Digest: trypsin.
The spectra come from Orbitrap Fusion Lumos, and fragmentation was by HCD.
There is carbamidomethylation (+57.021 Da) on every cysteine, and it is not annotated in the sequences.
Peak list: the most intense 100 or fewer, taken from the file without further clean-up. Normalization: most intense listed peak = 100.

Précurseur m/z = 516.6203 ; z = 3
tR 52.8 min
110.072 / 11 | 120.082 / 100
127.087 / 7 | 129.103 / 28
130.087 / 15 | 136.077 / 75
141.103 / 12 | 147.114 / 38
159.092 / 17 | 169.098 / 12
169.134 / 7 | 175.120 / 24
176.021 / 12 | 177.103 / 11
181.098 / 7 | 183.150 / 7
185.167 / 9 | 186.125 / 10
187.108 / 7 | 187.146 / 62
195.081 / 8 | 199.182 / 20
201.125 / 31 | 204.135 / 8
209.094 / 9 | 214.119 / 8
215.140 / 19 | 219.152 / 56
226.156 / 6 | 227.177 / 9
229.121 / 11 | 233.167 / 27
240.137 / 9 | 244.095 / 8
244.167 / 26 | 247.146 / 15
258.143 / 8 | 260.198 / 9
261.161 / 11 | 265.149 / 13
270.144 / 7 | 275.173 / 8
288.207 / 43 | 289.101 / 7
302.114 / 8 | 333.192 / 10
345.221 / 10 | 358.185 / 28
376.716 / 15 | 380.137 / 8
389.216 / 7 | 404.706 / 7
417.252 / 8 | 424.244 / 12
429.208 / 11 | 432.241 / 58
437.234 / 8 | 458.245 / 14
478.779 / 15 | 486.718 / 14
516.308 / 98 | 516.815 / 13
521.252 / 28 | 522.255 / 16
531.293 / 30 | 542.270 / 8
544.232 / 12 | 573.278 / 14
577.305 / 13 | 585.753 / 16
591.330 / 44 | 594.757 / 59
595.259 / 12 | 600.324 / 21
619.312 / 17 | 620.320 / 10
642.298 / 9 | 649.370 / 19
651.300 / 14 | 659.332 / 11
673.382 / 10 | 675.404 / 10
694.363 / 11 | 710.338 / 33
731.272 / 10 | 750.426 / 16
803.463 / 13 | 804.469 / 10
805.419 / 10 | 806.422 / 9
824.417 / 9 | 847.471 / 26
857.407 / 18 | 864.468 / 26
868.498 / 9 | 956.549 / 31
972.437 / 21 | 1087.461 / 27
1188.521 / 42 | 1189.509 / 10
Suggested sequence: RFQPATPTFLNAGK (99%)
Modifications: none
Theoretical neutral mass: 1546.8256 Da
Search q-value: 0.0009
Stretches of unproven order: R1-Q3, F9-L10
Assigned peaks:
147.114	y1
204.135	y2
275.173	y3
389.216	y4
649.370	y6
750.426	y7
847.471	y8
424.244	y8^2
432.241	b3
265.149	b4^2
600.324	b5
129.103	y1-H2O
130.087	y1-NH3
186.125	y2-H2O
187.108	y2-NH3
258.143	y3-NH3
120.082	F immonium